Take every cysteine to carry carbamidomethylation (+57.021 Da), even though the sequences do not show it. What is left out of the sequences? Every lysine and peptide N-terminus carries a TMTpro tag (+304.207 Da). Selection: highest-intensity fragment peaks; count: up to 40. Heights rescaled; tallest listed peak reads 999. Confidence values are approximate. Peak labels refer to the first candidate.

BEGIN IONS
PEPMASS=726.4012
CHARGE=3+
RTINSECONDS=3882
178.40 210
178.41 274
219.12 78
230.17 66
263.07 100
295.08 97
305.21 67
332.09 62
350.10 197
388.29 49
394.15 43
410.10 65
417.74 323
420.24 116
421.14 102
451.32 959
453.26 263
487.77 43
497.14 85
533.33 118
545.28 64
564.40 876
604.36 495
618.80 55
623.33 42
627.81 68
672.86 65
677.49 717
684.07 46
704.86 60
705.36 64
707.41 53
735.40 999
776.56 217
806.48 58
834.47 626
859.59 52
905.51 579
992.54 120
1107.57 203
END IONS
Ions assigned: y1 = 451.32; y2 = 564.40; y3 = 677.49; y4 = 776.56; b1 = 420.24; b2 = 533.33; b3 = 604.36; b4 = 735.40; b5 = 834.47; b6 = 905.51; b7 = 992.54; b8 = 1107.57; y5-CH4SO = 859.59; a4 = 707.41; a5 = 806.48; int. DM(+15.99) = 263.07; int. M(+15.99)M(+15.99) = 295.08; int. SDM(+15.99)-H2O = 332.09; int. SDM(+15.99) = 350.10; int. M(+15.99)M(+15.99)V = 394.15; int. DM(+15.99)M(+15.99) = 410.10; int. ASDM(+15.99) = 421.14; int. SDM(+15.99)M(+15.99) = 497.14; cleaved tag = 305.21
Best match: DLAMVASDM(+15.99)M(+15.99)VLLK
Match probability: 99%
Elemental formula: C82[13C]14H167N17[15N]4O28S3 | Calculated monoisotopic mass: 2176.1803 Da | Precursor mass error: +0.7 ppm | From protein: Retinoid-inducible serine carboxypeptidase (SCPEP1, Q9HB40) | Order not shown by the fragments: none

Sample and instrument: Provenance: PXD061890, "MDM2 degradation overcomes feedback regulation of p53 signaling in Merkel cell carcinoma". Species sampled: Homo sapiens. Proteins were subjected to digestion with trypsin. Spectra from Orbitrap Fusion Lumos, fragmentation method HCD.